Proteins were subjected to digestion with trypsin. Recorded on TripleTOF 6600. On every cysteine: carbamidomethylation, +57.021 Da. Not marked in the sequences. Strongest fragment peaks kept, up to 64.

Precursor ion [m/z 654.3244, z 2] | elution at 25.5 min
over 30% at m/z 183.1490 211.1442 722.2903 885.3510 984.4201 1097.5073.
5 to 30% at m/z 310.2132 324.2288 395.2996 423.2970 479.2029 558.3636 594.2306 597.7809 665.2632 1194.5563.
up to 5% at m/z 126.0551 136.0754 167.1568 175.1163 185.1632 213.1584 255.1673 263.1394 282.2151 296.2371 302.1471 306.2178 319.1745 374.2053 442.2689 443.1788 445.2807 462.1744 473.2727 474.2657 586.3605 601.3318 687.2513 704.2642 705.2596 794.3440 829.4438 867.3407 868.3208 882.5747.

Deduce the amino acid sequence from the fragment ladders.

Precursor m/z 654.3244 at 2+ works out to 1306.634 Da neutral mass.

In the y series, reading runs from the C-terminus and begins at water plus a proton (19.018):
y1 175.1163: +156.0985 = R
y3 319.1745: +144.0582 = tentatively G + S, order unknown
y4 479.2029: +160.0284 = C(+57.02)
y5 594.2306: +115.0277 = D
y6 665.2632: +71.0326 = A
y7 722.2903: +57.0271 = G
y8 885.3510: +163.0607 = Y
y9 984.4201: +99.0691 = V
y10 1097.5073: +113.0872 = L/I
y11 1194.5563: +97.0490 = P
Gap between the last y ion and the whole peptide (MH+): 113.09 = L/I

b series, read from the N-terminus, starting from a proton (1.007):
b2 211.1442: +210.1369 = tentatively L/I + P, order unknown
b3 324.2288: +113.0846 = L/I
b4 423.2970: +99.0682 = V
b5 586.3605: +163.0635 = Y
b ion 829.4438: +243.0833 = tentatively D + Q, or E + N, or G + W, order unknown

Reading, N- to C-terminus: LPLVYGADC[144.0582 Da]R (unresolved stretches are given as masses). Mass does not tell L from I, so L stands for either.

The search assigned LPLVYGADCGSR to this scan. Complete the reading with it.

144.0582: GS, 144.053 by calculation
Total: 1306.634 Da calculated, 1306.634 Da from the precursor.

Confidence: 0.99
Fragment annotation: 885.3510 (y8); 984.4201 (y9); 211.1442 (b2); 722.2903 (y7); 1097.5073 (y10); 183.1490 (a2); 479.2029 (y4); 310.2132 (internal-PLV); 324.2288 (b3); 597.7809 (y11++); 395.2996 (a4); 423.2970 (b4); 594.2306 (y5); 665.2632 (y6); 558.3636 (a5); 1194.5563 (y11); 473.2727 (internal-PLVY); 175.1163 (y1); 185.1632 (internal-LV-CO); 868.3208 (y8-NH3); 136.0754 (imm. Y); 462.1744 (y4-NH3); 586.3605 (b5); 829.4438 (b8); 306.2178 (b3-H2O); 213.1584 (internal-LV); 443.1788 (y8++); 867.3407 (y8-H2O); 319.1745 (y3); 705.2596 (y7-NH3); 263.1394 (internal-VY); 296.2371 (a3); 302.1471 (y3-NH3); 601.3318 (internal-PLVYGA)